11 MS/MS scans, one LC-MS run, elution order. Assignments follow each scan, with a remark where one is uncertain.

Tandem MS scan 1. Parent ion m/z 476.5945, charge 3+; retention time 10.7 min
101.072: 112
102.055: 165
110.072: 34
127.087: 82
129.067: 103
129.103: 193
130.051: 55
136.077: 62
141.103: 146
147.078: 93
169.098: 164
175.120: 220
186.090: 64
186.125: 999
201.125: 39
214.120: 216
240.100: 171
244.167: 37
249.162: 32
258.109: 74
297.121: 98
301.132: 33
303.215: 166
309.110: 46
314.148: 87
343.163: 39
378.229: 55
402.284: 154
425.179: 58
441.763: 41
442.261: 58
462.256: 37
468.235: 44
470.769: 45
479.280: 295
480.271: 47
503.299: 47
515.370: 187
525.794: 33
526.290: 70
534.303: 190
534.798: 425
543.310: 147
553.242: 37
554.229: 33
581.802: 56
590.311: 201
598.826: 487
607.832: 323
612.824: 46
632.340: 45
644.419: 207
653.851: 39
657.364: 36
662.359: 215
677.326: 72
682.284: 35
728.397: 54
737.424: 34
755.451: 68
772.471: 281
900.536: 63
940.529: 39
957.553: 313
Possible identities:
#1 NVEQGQQELVKR [confident, 99%]
Calculated monoisotopic mass: 1426.7528 Da
Mass error: +6.2 ppm
Cleavages seen: 11 of 11
Protein: Chromosome partition protein Smc (SAMN02745219_02459, A0A1M6IZG0)
Order taken from the database: none
Ions assigned:
101.072  Q immonium
102.055  E immonium
175.120  y1
186.090  int QG
186.125  a2
214.120  b2
240.100  int EQ-18
258.109  int EQ
303.215  y2
314.148  int QGQ
343.163  b3
378.229  y6-17^2
402.284  y3
441.763  y7-18^2
442.261  y7-17^2
470.769  y8-17^2
479.280  y8^2
515.370  y4
534.303  y9-18^2
534.798  y9-17^2
543.310  y9^2
598.826  y10-18^2
607.832  y10^2
644.419  y5
657.364  y11^2
755.451  y6-17
772.471  y6
900.536  y7
940.529  y8-17
957.553  y8

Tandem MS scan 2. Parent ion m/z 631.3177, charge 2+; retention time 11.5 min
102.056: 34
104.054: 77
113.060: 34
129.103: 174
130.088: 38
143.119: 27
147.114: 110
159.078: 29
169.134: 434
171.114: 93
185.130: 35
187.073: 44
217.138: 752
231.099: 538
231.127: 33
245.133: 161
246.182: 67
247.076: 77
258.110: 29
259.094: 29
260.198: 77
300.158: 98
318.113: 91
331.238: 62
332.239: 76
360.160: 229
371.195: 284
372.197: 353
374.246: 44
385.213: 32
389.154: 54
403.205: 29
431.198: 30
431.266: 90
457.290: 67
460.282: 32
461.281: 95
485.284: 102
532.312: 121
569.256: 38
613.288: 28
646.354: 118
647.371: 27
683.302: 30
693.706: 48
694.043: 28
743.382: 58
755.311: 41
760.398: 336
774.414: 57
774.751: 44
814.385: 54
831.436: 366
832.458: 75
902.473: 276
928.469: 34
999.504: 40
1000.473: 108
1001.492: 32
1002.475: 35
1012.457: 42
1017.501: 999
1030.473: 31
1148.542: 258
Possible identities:
#1 IMDAANNTGGAVK [confident, 99%]
Calculated monoisotopic mass: 1260.6132 Da
Mass error: +6.0 ppm
Cleavages seen: 11 of 12
Protein: Small ribosomal subunit protein uS7 (rpsG, A0A1M6LYQ8)
Protein positions: 124-136
Order taken from the database: G10-A11
Ions assigned:
104.054  M immonium
129.103  y1-18
130.088  y1-17
143.119  int AV-28
147.114  y1
159.078  int TG
171.114  int AV
187.073  int DA
217.138  a2
245.133  b2
246.182  y2
247.076  int MD
258.110  int DAA
318.113  int MDA
360.160  b3
374.246  y4
389.154  int MDAA
403.205  a4
431.198  b4
431.266  y5
532.312  y6
646.354  y7
760.398  y8
831.436  y9
902.473  y10
1000.473  y11-17
1017.501  y11
1148.542  y12

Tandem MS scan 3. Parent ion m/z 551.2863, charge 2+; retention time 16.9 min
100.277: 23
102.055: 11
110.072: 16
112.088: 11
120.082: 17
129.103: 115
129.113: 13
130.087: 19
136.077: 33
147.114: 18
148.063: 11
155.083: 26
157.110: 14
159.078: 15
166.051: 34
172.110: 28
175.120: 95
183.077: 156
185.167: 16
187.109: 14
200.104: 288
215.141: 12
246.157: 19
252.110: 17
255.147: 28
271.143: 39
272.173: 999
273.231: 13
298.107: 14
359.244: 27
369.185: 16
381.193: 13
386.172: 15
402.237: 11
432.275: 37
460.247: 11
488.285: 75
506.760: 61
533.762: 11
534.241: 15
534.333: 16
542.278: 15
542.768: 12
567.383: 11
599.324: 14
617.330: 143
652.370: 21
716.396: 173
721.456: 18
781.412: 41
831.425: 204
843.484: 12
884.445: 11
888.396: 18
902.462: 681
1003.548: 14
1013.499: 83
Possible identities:
#1 AQADVEELAR [confident, 99%]
Calculated monoisotopic mass: 1100.5462 Da
Mass error: +10.7 ppm
Cleavages seen: 8 of 9
Protein: Ornithine carbamoyltransferase (SAMN02745219_02488, A0A1M6J1M7)
Protein positions: 111-120
Order taken from the database: A1-Q2
Ions assigned:
102.055  E immonium
112.088  R-17 immonium
129.113  R immonium
157.110  y1-18
172.110  a2
175.120  y1
183.077  b2-17
200.104  b2
246.157  y2
271.143  b3
359.244  y3
386.172  b4
488.285  y4
506.760  y9-18^2
542.278  parent-18^2
542.768  parent-17^2
599.324  y5-18
617.330  y5
716.396  y6
831.425  y7
884.445  y8-18
902.462  y8
1013.499  y9-17

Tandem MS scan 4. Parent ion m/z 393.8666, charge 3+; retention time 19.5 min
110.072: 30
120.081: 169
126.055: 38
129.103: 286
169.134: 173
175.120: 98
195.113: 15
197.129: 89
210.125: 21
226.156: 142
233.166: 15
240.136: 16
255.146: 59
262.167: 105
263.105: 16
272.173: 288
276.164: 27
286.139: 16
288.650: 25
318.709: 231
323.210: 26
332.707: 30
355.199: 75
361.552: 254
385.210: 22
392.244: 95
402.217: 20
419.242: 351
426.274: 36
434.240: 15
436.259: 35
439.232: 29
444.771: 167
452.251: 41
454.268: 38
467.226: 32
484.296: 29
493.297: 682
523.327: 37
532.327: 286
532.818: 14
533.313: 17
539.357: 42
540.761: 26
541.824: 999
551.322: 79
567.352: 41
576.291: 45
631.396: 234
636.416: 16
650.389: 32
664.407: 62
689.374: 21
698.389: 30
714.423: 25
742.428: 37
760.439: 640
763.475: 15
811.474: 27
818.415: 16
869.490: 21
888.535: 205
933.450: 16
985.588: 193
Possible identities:
#1 VFDELHTYR [probable, 90%]
Calculated monoisotopic mass: 1178.5720 Da
Mass error: +5.0 ppm
Cleavages seen: 7 of 8
Protein: DEAD/DEAH box helicase (GFC01_00860, A0A6N7INE7)
Protein positions: 207-215
Order taken from the database: T7-Y8
Ions assigned:
110.072  H immonium
120.081  F immonium
175.120  y1
288.650  y4^2
439.232  y3
467.226  y7^2
540.761  y8^2
576.291  y4
689.374  y5
818.415  y6
933.450  y7

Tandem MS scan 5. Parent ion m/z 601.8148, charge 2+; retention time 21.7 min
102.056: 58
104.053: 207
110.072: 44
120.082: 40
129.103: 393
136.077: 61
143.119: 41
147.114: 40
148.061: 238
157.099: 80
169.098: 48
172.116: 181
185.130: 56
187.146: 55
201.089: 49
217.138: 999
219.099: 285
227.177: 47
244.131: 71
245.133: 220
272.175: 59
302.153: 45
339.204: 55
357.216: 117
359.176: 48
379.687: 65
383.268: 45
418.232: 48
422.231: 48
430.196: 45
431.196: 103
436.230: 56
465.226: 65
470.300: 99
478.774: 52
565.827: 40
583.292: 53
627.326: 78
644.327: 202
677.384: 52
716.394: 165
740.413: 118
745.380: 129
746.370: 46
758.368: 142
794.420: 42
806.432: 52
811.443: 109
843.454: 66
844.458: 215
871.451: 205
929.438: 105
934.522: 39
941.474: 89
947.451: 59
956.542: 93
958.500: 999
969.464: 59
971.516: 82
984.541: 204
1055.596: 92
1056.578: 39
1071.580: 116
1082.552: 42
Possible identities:
#1 MINQDRILAE [confident, 99%]
Calculated monoisotopic mass: 1201.6125 Da
Mass error: +2.1 ppm
Cleavages seen: 8 of 9
Protein: Peptidase T-like protein (SAMN02745219_02233, A0A1M6I7I3)
Protein positions: 1-10
Order taken from the database: D5-R6
Ions assigned:
102.056  E immonium
104.053  M immonium
148.061  y1
185.130  int LA
201.089  y2-18
217.138  a2
219.099  y2
227.177  int IL
245.133  b2
359.176  b3
379.687  b6^2
436.230  b7^2
716.394  y6
758.368  b6
843.454  a7
844.458  y7
871.451  b7
941.474  y8-17
956.542  a8
958.500  y8
984.541  b8
1071.580  y9

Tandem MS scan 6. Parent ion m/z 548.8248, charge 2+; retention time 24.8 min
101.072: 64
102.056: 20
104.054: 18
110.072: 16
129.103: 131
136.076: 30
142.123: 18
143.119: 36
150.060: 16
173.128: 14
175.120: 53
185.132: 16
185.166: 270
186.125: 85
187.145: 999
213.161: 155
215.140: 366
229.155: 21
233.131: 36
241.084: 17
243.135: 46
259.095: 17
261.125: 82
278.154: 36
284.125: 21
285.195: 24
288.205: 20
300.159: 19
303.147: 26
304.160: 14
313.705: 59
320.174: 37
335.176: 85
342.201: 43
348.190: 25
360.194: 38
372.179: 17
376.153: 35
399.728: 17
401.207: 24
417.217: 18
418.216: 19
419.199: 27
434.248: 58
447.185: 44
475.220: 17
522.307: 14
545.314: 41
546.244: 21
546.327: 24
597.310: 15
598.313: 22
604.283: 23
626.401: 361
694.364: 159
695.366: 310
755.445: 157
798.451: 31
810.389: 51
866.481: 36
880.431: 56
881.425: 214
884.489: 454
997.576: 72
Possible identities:
#1 VLEEPQLIR [confident, 99%]
Calculated monoisotopic mass: 1095.6288 Da
Mass error: +5.7 ppm
Cleavages seen: 6 of 8
Order taken from the database: P5-L7
Ions assigned:
101.072  Q immonium
102.056  E immonium
175.120  y1
185.166  a2
213.161  b2
288.205  y2
313.705  y5^2
342.201  b3
372.179  int LEE
626.401  y5
755.445  y6
866.481  y7-18
884.489  y7
997.576  y8

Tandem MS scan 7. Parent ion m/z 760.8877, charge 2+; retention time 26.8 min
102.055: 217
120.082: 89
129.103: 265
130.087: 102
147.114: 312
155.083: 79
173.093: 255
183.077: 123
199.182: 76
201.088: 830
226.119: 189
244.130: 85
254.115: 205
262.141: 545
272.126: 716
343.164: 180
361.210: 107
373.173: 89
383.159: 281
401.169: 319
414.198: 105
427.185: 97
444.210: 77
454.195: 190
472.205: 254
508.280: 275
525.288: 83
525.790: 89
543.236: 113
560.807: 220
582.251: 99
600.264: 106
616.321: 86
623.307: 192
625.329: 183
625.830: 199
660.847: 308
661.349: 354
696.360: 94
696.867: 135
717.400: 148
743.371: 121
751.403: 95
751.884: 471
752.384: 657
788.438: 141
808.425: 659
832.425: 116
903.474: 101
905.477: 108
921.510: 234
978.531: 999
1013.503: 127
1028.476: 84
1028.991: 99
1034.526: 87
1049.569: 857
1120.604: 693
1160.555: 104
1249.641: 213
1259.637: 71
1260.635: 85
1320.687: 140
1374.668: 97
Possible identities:
#1 EAAEAAGLGKDFVDK [confident, 99%]
Calculated monoisotopic mass: 1519.7518 Da
Mass error: +5.9 ppm
Cleavages seen: 14 of 14
Order taken from the database: none
Ions assigned:
102.055  a1
120.082  F immonium
129.103  y1-18
130.087  y1-17
147.114  y1
173.093  a2
183.077  b2-18
201.088  b2
244.130  a3
254.115  b3-18
262.141  y2
272.126  b3
343.164  int AAEA
361.210  y3
373.173  a4
383.159  b4-18
401.169  b4
444.210  a5
454.195  b5-18
472.205  b5
508.280  y4
525.288  y10^2
525.790  y10^2 M+1
560.807  y11^2
582.251  b7-18
600.264  b7
616.321  y12-18^2
623.307  y5
625.329  y12^2
625.830  y12^2 M+1
660.847  y13^2
661.349  y13^2 M+1
696.360  y14^2
696.867  y14^2 M+1
751.403  y6
751.884  parent-18^2
752.384  parent-18^2 M+1
808.425  y7
921.510  y8
978.531  y9
1013.503  b11
1049.569  y10
1120.604  y11
1160.555  b12
1249.641  y12
1259.637  b13
1260.635  b13 M+1
1320.687  y13
1374.668  b14

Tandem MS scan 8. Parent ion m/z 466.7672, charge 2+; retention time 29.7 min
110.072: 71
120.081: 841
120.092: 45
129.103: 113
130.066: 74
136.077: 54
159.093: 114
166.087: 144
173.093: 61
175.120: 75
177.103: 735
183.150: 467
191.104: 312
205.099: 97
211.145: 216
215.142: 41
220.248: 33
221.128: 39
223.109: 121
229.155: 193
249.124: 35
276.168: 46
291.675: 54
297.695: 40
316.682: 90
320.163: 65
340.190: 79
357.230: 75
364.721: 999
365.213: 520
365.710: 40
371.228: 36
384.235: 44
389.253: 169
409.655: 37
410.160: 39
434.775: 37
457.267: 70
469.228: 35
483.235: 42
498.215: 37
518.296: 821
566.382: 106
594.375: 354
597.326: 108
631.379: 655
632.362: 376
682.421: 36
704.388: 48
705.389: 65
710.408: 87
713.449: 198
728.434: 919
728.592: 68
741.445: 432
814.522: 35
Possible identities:
#1 GFPLELTR [confident, 99%]
Calculated monoisotopic mass: 931.5127 Da
Mass error: +7.6 ppm
Cleavages seen: 6 of 7
Order taken from the database: G1-F2
Ions assigned:
120.081  F immonium
175.120  y1
177.103  a2
183.150  int PL-28
205.099  b2
211.145  int PL
215.142  int LT
276.168  y2
340.190  int PLE
364.721  y6^2
389.253  y3
457.267  int LELT
518.296  y4
631.379  y5
728.434  y6

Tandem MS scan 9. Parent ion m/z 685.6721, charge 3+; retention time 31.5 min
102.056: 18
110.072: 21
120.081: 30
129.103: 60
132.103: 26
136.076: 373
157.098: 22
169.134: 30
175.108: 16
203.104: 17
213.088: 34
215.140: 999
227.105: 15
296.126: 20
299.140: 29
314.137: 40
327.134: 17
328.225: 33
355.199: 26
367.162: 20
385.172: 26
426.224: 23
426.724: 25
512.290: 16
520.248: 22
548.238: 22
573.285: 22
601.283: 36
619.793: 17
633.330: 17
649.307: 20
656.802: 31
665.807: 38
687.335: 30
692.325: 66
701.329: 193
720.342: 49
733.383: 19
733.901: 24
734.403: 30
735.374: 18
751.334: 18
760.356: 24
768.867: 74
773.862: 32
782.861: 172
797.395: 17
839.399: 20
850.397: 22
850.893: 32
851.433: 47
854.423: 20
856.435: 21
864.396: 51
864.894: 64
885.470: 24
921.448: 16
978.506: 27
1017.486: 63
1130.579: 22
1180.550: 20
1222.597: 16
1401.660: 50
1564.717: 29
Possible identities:
#1 YGKDHPVGYPDTAYYLPV [confident, 99%]
Calculated monoisotopic mass: 2053.9785 Da
Mass error: +7.7 ppm
Cleavages seen: 9 of 17
Protein: CO-methylating acetyl-CoA synthase (SAMN02745219_00980, A0A1M6DN89)
Protein positions: 50-67
Order taken from the database: Y1-H5, P6-V7, P10-T12, P17-V18
Ions assigned:
110.072  H immonium
129.103  int VG-28
136.076  Y immonium
157.098  int VG
213.088  int PD
215.140  y2
296.126  int PDT-18
299.140  int YY-28
314.137  int PDT
327.134  int YY
328.225  y3
385.172  int PDTA
548.238  int PDTAY
573.285  a5
601.283  b5
656.802  b12-18^2
665.807  b12^2
692.325  b13-18^2
701.329  b13^2
773.862  b14-18^2
782.861  b14^2
797.395  b7
854.423  b8
864.396  b15^2
864.894  b15^2 M+1
1017.486  b9
1401.660  b13
1564.717  b14

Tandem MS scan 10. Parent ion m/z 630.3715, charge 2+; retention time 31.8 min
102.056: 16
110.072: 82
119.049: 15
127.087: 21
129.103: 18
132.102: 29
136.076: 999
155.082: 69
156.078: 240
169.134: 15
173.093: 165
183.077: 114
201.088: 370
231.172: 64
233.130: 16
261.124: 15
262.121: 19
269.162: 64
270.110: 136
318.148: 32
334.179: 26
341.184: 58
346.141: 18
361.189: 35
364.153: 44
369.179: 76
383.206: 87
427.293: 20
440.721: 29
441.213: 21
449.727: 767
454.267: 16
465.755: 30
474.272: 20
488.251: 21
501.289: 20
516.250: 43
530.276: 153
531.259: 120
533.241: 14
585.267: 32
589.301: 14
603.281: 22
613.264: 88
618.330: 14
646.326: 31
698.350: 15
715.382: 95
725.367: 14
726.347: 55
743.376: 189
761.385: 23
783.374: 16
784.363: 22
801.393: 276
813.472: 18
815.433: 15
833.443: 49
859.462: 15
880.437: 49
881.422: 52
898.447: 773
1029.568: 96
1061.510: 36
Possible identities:
#1 LGYLEKEPVVL [likely, 65%]
#2 another sequence or form [unlikely, 35%]
Ions assigned:
102.056  E immonium
132.102  y1
136.076  Y immonium
231.172  y2
334.179  b3
427.293  y4
454.267  int KEPV
465.755  b8^2
813.472  y7
815.433  b7-18
833.443  b7
1029.568  b9

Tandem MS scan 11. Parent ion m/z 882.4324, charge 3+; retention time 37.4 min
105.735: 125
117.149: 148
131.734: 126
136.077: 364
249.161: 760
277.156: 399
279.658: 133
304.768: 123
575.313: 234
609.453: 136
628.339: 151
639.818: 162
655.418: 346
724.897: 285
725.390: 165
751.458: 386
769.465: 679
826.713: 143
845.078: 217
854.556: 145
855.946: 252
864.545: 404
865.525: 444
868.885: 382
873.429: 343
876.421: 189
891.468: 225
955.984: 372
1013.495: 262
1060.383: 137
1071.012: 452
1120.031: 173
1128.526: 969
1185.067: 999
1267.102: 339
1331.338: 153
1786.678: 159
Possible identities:
#1 IYLDDDEAFDIWHREVGVPAER [probable, 90%]
Calculated monoisotopic mass: 2644.2558 Da
Mass error: +7.4 ppm
Cleavages seen: 10 of 21
Order taken from the database: I1-Y2, F9-D10, I11-W12, H13-V16, G17-R22
Ions assigned:
136.077  Y immonium
249.161  a2
277.156  b2
575.313  y10^2
628.339  y6
724.897  y12^2
855.946  y14^2
876.421  parent-18^3
891.468  y15^2
955.984  y16^2
1013.495  y17^2
1071.012  y18^2
1128.526  y19^2
1185.067  y20^2

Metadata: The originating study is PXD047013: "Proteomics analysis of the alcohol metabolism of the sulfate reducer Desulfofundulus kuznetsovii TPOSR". The biological material was derived from Desulfofundulus sp. TPOSR. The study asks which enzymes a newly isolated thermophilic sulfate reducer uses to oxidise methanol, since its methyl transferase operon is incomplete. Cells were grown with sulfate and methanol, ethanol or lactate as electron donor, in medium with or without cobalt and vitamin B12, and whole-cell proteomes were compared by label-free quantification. Sample conditions: strain: TPOSR (DSM 110707); genome: GCF_011393055.1; material: cells; time: mid-exponential phase. Digestion: trypsin. Instrument: Orbitrap Exploris 480; fragmentation: HCD.